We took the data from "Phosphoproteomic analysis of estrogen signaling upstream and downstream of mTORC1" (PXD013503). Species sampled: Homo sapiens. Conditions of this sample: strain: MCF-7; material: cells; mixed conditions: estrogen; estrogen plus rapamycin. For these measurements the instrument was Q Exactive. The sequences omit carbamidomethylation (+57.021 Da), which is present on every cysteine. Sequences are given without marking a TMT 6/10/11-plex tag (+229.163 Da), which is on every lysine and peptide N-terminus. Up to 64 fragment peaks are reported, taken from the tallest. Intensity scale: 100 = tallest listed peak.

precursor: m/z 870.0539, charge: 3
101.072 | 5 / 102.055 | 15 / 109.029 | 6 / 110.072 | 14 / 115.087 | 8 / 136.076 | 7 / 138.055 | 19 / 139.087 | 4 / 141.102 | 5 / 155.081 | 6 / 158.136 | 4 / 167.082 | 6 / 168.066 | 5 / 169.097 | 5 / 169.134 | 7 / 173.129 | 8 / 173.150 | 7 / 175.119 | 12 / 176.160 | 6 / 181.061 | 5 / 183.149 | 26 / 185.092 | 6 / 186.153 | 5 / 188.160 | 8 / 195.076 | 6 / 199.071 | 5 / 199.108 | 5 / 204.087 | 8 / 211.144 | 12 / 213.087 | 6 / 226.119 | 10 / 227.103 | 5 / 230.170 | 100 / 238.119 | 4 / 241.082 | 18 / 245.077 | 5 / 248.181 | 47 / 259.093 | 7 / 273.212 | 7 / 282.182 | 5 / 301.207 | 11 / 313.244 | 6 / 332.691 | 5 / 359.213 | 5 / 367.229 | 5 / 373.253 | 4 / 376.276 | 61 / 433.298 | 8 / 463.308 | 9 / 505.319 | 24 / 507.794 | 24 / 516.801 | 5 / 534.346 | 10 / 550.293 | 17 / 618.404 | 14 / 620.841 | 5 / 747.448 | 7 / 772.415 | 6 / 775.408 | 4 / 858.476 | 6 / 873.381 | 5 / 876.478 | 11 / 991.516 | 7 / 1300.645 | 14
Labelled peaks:
m/z 376.28: y(1) +K
m/z 505.32: y(2) +E
m/z 618.40: y(3) +I
m/z 747.45: y(4) +E
m/z 991.52: y(6) +DE
m/z 301.21: b(1) +A
m/z 373.25: b(3)(2+) +SK
m/z 858.48: y(5)-H2O
m/z 1300.65: y(9)-H3PO4
m/z 273.21: a(1)
m/z 102.06: immonium E
m/z 230.17: whole tag
Sequence: ASKMS(+79.97)S(+79.97)PET(+79.97)DEEIEK (prob. 80%) / AS(+79.97)KMS(+79.97)S(+79.97)PETDEEIEK (prob. 10%) / AS(+79.97)KMSS(+79.97)PET(+79.97)DEEIEK (prob. 5%)
Positional isomers that this scan does not fully resolve.
Protein's organism: Homo sapiens
Neutral mass: 2607.140 Da